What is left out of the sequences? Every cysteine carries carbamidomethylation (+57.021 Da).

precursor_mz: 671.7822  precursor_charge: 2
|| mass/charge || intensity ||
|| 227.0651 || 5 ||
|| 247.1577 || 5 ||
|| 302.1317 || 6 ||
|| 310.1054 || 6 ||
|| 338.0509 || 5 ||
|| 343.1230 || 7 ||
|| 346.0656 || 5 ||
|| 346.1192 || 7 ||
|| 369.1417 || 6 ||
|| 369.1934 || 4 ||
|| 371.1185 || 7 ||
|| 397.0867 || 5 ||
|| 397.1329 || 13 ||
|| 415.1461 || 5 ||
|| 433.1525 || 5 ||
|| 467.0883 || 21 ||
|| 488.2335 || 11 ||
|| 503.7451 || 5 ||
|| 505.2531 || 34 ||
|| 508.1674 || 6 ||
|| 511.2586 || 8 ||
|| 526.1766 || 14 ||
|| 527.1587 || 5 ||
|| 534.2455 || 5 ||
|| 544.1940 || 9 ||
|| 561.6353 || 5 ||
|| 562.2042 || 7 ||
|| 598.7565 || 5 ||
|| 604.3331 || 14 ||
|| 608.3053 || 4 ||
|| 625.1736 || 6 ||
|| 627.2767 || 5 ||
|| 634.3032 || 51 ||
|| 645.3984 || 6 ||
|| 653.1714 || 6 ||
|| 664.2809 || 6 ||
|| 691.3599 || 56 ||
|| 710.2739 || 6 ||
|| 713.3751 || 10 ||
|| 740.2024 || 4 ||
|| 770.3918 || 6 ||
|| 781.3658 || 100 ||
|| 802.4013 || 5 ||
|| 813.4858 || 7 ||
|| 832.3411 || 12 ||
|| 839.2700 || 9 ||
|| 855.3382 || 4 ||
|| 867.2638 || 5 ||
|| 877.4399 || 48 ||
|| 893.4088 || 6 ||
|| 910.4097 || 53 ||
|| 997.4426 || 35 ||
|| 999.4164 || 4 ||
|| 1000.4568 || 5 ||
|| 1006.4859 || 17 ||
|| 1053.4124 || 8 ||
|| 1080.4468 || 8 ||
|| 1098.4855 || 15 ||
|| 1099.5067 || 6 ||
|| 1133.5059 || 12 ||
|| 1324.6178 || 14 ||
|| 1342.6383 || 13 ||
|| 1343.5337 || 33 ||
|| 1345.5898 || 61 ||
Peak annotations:
| m/z | ion |
|---|---|
| 781.3658 | y6 |
| 910.4097 | y7 |
| 634.3032 | y5 |
| 997.4426 | y8 |
| 505.2531 | y4 |
| 1098.4855 | y9 |
| 488.2335 | y4-NH3 |
| 544.1940 | b5-H2O |
| 562.2042 | b5 |
| 346.1192 | b3 |
| 227.0651 | b2-H2O |
| 598.7565 | y10-NH3 2+ |
| 415.1461 | b4-H2O |
| 433.1525 | b4 |
Sequence: EDTSEFECVAR (prob. 99%)
Chemical formula: C54H83N15O23S
Calculated mass: 1341.5507 Da
Mass error: -0.6 ppm
Matched intensity: 39%
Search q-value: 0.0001
From protein: Hemicentin-1 (HMCN1, Q96RW7)
Measured neutral mass: 1341.550 Da

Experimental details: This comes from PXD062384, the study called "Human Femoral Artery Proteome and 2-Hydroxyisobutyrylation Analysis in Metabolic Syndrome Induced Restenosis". Taxon: Homo sapiens. The protein sample was treated with trypsin for digestion. Recorded on timsTOF Pro. These are deconvoluted peaks, so an ion of higher charge, the precursor included, can appear at its 1+ m/z.